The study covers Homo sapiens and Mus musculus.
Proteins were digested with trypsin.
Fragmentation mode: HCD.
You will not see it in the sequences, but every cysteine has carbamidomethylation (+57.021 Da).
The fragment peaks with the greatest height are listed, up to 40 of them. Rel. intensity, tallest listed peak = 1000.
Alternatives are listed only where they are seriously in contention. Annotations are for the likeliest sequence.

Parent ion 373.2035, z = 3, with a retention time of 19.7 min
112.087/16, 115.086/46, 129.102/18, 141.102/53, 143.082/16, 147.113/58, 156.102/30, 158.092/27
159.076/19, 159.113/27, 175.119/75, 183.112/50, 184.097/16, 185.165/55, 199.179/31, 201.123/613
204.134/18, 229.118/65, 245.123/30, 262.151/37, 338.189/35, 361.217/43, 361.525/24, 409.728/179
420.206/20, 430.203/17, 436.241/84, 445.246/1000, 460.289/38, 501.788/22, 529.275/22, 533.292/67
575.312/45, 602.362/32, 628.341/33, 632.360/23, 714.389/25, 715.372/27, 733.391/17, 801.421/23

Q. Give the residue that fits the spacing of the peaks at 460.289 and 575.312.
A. Observed difference: 115.023. Matching residue: aspartate (D). Residue mass: 115.027.

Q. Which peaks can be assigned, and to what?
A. [(112.087, "immonium R-NH3"), (158.092, "y1-NH3"), (159.076, "internal AS"), (175.119, "y1"), (201.123, "a2"), (229.118, "b2"), (245.123, "y2-NH3"), (262.151, "y2"), (361.217, "y3"), (409.728, "y7++"), (430.203, "internal ASRD"), (436.241, "y8-H2O++"), (445.246, "y8++"), (460.289, "y4"), (501.788, "y9++"), (575.312, "y5"), (714.389, "y6-NH3"), (801.421, "y7-NH3")]

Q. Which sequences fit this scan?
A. {"DLASRDVVSR": "firm"}

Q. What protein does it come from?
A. Succinate dehydrogenase [ubiquinone] flavoprotein subunit, mitochondrial (SDHA, P31040, Homo sapiens), residues 336 to 345; it is shared, with other genes numbering 1.

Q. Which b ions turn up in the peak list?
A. b2.

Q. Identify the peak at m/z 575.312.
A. The ion at m/z 575.312 is y5, corresponding to the last 5 residues (DVVSR), charge 1+.

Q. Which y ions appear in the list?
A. y1, y2, y3, y4, y5, y7, y8 and y9.